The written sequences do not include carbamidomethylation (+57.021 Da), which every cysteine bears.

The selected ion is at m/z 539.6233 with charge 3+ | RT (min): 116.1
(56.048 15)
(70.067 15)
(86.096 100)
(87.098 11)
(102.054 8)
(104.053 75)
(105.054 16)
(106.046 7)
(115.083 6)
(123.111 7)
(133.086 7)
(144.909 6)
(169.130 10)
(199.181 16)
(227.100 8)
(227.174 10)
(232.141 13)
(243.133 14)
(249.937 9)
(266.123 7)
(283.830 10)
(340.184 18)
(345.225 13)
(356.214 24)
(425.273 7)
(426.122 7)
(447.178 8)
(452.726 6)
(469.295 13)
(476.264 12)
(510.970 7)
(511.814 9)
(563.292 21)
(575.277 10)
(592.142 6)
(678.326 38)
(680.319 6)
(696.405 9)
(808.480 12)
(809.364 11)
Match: LLELPELMDSMLGR
Match probability: 0.99
Not ruled out: none found
Modifications: none | Molecular formula: C70H121N17O22S2 | Precursor mass error: +10.3 ppm | Matched intensity: 74% | Bonds covered: 9 of 13 | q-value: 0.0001 | From protein: Arsenic ABC transporter ATPase (arsA, I3R2E6) | Residues: 227-240 | Residues whose order the peaks leave open: P5-L7, G13-R14
Assigned peaks:
mz,ion
70.07,imm. P
86.10,imm. L/I
87.10,imm. L/I isotope
102.05,imm. E
104.05,imm. M
105.05,imm. M isotope
199.18,a2
227.10,int. PE
227.17,b2
232.14,y2
243.13,int. LE
340.18,int. ELP
345.23,y3
356.21,b3
452.73,y8-H2O^2
469.30,b4
476.26,y4
563.29,y5
678.33,y6
808.48,b7
809.36,y7

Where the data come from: The sample under study is from Haloferax mediterranei ATCC 33500. Sample conditions: strain: R-4 (ATCC 33500); material: membrane fraction (detergent micelles); genotype: wild type; treatment: anaerobic with 50 mM nitrate (denitrifying); time: 6 days anaerobic incubation; medium: 20% salt water with 0.5% yeast extract; extract: Triton X-100 solubilised membrane proteins; method: reversed-phase peptide LC, positive ESI QTOF, Auto MS/MS. The sample was digested using trypsin. Fragmentation was carried out by CID.